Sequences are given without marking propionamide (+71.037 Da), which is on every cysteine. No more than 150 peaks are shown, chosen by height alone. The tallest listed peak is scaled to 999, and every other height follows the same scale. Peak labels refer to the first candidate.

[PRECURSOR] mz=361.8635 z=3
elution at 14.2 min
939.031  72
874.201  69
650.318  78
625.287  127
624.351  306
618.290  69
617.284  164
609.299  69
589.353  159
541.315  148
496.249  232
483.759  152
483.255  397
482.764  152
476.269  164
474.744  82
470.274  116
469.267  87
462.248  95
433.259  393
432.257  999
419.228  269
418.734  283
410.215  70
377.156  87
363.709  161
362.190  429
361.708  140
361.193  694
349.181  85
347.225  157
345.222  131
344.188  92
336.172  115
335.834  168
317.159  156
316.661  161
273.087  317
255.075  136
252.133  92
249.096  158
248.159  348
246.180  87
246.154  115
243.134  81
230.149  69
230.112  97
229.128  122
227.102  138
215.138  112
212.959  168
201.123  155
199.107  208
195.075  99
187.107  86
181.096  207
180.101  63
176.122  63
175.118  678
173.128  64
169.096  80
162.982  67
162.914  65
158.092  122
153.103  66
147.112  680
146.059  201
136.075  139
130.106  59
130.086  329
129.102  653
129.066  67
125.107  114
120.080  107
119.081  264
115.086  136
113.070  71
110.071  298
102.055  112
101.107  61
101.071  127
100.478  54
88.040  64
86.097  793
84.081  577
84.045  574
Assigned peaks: 84.05 -> imm E-H2O | 84.08 -> imm K-NH3 | 86.10 -> imm L/I | 101.07 -> imm Q | 101.11 -> imm K | 102.06 -> imm E | 110.07 -> imm H | 129.10 -> y1-H2O | 130.09 -> y1-NH3 | 130.11 -> y1-H2O M+1 | 147.11 -> y1 | 230.11 -> b2 | 230.15 -> y2-H2O | 248.16 -> y2 | 347.23 -> y3 | 363.71 -> y6²⁺ | 418.73 -> y7-H2O²⁺ | 419.23 -> y7-NH3²⁺ | 476.27 -> y4 | 482.76 -> y8-H2O²⁺ | 483.26 -> y8-NH3²⁺ | 483.76 -> y8-NH3²⁺ M+1 | 589.35 -> y5
Suggested sequence: TQQHLEVTK (99%)
Modifications: none | Monoisotopic mass: 1082.5720 Da | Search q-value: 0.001 | Protein: RUN and FYVE domain containing 2 (RUFY2, A0ABI0NMX8) | Residues whose order the peaks leave open: T1-Q2

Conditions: Sample source (organism): Bos taurus. Experimental condition: strain: German Holstein; material: kidney cortex and medulla; medium: total mixed ration, 15% crude protein. The protease here was trypsin. The mass spectrometer used for acquisition was Q Exactive HF.